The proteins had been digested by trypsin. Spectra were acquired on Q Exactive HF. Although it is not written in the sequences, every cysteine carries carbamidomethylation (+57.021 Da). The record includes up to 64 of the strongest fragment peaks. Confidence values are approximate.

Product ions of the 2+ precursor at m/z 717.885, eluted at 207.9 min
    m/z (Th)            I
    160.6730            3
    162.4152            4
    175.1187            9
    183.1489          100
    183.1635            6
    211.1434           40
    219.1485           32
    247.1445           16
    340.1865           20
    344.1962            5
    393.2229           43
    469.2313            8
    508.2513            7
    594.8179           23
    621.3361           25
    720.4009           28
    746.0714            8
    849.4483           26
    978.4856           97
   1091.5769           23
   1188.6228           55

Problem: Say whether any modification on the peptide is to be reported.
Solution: Yes. Reportable: formylation on S9.

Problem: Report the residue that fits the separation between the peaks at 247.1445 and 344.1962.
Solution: A difference of 97.0517 is observed; it matches proline (P), residue mass 97.0528.

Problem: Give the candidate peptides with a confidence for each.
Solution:
- VFPIEEVIS[+27.9949]AFR, good

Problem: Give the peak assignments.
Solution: 175.1187 (y1+); 183.1489 (int PI-CO); 211.1434 (int PI); 219.1485 (a2+); 247.1445 (b2+); 340.1865 (int PIE); 344.1962 (b3+); 393.2229 (y3+); 469.2313 (int PIEE); 508.2513 (y4+); 594.8179 (y10++); 621.3361 (y5+); 720.4009 (y6+); 849.4483 (y7+); 978.4856 (y8+); 1091.5769 (y9+); 1188.6228 (y10+)

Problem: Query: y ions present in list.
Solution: y1, y3, y4, y5, y6, y7, y8, y9 and y10.

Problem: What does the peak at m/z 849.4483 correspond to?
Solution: The ion y7+ accounts for m/z 849.4483: the last 7 residues (EVISAFR), charge 1+.